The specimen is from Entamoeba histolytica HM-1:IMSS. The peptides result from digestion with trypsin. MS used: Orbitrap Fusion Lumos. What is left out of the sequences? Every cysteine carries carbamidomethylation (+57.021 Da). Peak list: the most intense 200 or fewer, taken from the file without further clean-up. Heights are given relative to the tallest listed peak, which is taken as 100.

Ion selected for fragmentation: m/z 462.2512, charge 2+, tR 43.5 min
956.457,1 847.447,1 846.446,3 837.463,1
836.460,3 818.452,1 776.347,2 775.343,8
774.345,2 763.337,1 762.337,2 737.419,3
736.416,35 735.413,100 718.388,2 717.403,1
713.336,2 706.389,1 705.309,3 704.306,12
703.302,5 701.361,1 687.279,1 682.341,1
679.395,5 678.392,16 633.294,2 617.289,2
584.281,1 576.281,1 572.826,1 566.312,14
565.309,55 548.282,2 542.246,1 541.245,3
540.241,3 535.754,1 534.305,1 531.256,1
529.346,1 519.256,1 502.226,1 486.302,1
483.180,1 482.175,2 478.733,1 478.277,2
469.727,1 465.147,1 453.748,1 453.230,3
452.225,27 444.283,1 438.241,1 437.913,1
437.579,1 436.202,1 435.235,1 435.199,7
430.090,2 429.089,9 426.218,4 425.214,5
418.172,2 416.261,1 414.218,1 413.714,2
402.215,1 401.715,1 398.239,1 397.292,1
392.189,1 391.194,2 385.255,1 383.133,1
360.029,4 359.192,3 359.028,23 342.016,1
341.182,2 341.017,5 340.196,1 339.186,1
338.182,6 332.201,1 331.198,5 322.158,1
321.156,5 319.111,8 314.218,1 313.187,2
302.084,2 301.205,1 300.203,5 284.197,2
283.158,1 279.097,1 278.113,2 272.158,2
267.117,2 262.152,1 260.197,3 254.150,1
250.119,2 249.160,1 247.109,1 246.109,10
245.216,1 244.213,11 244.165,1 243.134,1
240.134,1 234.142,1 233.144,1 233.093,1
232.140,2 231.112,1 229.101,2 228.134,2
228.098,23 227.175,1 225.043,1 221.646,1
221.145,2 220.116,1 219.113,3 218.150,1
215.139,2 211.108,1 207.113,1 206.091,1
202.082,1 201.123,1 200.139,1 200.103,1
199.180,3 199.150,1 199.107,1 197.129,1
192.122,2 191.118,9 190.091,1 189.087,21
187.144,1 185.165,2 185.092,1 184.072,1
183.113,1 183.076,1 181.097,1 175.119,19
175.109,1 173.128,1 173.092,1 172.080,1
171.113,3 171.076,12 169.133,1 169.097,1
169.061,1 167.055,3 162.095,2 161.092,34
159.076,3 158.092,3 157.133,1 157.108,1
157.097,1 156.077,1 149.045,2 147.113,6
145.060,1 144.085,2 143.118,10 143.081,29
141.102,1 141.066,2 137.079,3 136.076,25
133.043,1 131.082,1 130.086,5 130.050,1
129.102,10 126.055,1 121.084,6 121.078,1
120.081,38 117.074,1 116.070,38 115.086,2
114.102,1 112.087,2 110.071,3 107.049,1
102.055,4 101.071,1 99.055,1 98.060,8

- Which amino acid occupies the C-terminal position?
  R, that is, arginine.

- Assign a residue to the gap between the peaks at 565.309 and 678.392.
  The gap amounts to 113.083; the matching residue is leucine or isoleucine (L/I) at residue mass 113.084.

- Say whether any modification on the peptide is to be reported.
  No reportable modification.

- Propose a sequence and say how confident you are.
  STGLINYR
P(correct): 99%

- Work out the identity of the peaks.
  112.087  imm. R-NH3
131.082  TG-CO internal
136.076  imm. Y
137.079  imm. Y M+1
141.066  TG-H2O internal
143.118  GL-CO internal
157.108  y1-H2O
158.092  y1-NH3
159.076  TG internal
161.092  a2
162.095  a2 M+1
171.076  b2-H2O
171.113  GL internal
172.080  b2-H2O M+1
175.119  y1
189.087  b2
190.091  b2 M+1
199.180  LI-CO internal
200.139  IN-CO internal
227.175  LI internal
228.098  b3-H2O
228.134  IN internal
229.101  b3-H2O M+1
246.109  b3
247.109  b3 M+1
250.119  NY-CO internal
254.150  TGL-H2O internal
272.158  TGL internal
278.113  NY internal
283.158  y4^2+
284.197  GLI internal
321.156  y2-NH3
322.158  y2-NH3 M+1
331.198  a4
332.201  a4 M+1
338.182  y2
339.186  y2 M+1
341.182  b4-H2O
359.192  b4
398.239  GLIN internal
435.199  y3-NH3
436.202  y3-NH3 M+1
452.225  y3
453.230  y3 M+1
548.282  y4-NH3
565.309  y4
566.312  y4 M+1
678.392  y5
679.395  y5 M+1
718.388  y6-NH3
735.413  y6
736.416  y6 M+1
737.419  y6 M+2
818.452  y7-H2O
836.460  y7
837.463  y7 M+1
Further peaks fit a co-eluting peptide: FAYDSYR, 2+, precursor 461.21. Ions: b2 219.113, y3 425.214, y4 540.241, y5 703.302, y6 774.345